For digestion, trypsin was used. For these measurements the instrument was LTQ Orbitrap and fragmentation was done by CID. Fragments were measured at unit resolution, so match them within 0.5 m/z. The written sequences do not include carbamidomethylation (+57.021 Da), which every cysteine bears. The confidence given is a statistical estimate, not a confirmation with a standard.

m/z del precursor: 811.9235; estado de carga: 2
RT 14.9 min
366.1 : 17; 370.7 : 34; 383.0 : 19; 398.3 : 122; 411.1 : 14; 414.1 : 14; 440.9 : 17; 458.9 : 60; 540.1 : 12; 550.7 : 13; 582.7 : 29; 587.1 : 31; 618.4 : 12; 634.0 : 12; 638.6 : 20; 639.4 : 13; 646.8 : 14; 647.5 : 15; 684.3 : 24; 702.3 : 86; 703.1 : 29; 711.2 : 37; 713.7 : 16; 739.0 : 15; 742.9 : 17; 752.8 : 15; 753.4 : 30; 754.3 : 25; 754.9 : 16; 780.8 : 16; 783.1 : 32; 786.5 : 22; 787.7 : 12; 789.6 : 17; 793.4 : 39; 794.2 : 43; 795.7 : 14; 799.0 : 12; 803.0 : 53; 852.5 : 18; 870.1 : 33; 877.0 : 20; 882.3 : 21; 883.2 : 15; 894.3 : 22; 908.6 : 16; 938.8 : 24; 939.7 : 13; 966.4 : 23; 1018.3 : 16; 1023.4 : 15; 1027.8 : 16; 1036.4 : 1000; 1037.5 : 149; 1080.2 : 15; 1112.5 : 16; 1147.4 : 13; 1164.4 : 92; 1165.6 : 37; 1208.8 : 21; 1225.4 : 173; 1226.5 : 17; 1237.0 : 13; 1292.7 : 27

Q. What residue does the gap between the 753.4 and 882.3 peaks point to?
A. The peaks are 128.9 apart, matching glutamate (E) with residue mass 129.0.

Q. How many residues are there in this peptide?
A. Its length is 17 residues.

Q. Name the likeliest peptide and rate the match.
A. MAQGAKPGEGGQLPGPK (confidence 99%)

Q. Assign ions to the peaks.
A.
- y11, 1036.4
- b13, 1225.4
- y11 M+1, 1037.5
- y4, 398.3
- y12, 1164.4
- y15-H2O^2 or y15-NH3^2, 702.3
- b5, 458.9
- y12 M+1, 1165.6
- b9, 870.1
- b6, 587.1
- y8, 753.4
- y12^2, 582.7
- b7, 684.3
- b11-H2O, 966.4
- y9, 882.3
- b13 M+1, 1226.5
- y9 M+1, 883.2

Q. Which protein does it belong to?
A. Glutamate synthase (NADH) large subunit (C8U37_10539, A0A2T5IMV9), residues 960 to 976.